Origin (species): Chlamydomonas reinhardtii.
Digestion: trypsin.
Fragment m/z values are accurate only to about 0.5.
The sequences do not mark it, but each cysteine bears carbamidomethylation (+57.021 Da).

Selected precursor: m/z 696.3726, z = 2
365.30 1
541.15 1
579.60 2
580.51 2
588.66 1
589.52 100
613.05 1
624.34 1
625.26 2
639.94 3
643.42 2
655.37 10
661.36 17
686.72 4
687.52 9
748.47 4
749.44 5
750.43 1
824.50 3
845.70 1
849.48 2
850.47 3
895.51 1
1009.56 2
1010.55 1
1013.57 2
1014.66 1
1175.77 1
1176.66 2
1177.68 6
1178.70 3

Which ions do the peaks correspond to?
y5 at 579.60, y7 +MN at 824.50, y11 at 1177.68, y11^2 at 589.52, y12^2 +T at 639.94, precursor-H2O^2 at 687.52, y11 M+1 at 1178.70

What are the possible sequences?
ITPANAMNITFAK - 99%

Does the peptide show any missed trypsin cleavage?
None.